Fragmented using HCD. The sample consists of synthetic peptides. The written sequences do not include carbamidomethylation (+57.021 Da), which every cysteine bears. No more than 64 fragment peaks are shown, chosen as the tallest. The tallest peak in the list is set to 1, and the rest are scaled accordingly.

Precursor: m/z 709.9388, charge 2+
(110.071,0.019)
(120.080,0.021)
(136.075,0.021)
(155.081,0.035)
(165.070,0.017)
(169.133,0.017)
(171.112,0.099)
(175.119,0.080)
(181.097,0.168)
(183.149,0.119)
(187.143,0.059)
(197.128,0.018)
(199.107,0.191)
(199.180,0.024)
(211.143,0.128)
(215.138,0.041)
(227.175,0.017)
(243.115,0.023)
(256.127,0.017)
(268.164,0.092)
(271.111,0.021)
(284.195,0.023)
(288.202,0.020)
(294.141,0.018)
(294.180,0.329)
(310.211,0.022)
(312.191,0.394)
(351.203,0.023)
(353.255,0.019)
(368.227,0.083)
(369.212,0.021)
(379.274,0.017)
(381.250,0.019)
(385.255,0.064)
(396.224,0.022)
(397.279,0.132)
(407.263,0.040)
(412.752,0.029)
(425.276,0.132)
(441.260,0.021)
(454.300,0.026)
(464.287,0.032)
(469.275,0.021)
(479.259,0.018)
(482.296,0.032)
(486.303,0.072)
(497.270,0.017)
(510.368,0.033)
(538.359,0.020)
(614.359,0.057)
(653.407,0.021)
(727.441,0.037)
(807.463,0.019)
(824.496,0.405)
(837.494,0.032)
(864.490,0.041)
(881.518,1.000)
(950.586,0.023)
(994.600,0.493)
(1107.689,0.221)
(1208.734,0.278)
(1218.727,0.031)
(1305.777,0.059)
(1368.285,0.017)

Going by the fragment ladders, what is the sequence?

The precursor at m/z 709.9388, charge 2+, has a neutral mass of 1417.863 Da.

y series, reading in from the C-terminus, initial value water plus a proton (19.018):
y1 175.119: +156.101 = R
y2 288.202: +113.083 = L/I
y3 385.255: +97.053 = P
y4 486.303: +101.048 = T
y5 614.359: +128.056 = Q
y6 727.441: +113.082 = L/I
y7 824.496: +97.055 = P
y8 881.518: +57.022 = G
y9 994.600: +113.082 = L/I
y10 1107.689: +113.089 = L/I
y11 1208.734: +101.045 = T
y12 1305.777: +97.043 = P
Step from the final y ion to the whole peptide (MH+): 113.09 = L/I

Starting from a proton (1.007), the b series reads from the N-terminus:
b2 211.143: +210.136 = a gap that fits L/I + P (order open)
b3 312.191: +101.048 = T
b4 425.276: +113.085 = L/I
b5 538.359: +113.083 = L/I

The peptide in the match is IPTLLGPLQTPLR, at 1417.866 Da by calculation. Caveat: nothing in these steps tells L from I.

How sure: firm
Peak identities:
155.081: int. GP
171.112: int. LG
175.119: y_1
181.097: int. PT-H2O
183.149: a_2
187.143: int. TL-CO
197.128: int. TL-H2O
199.107: int. PT
199.180: int. LL-CO
211.143: b_2
215.138: int. TL
227.175: int. LL
268.164: int. LGP
284.195: a_3
288.202: y_2
294.180: b_3-H2O
312.191: b_3
368.227: y_3-NH3
381.250: int. LLGP
385.255: y_3
396.224: int. GPLQ
397.279: a_4
407.263: b_4-H2O
412.752: y_7++
425.276: b_4
441.260: y_8++
469.275: y_4-NH3
482.296: int. PTLLG
486.303: y_4
510.368: a_5
538.359: b_5
614.359: y_5
727.441: y_6
807.463: y_7-NH3
824.496: y_7
864.490: y_8-NH3
881.518: y_8
994.600: y_9
1107.689: y_10
1208.734: y_11
1305.777: y_12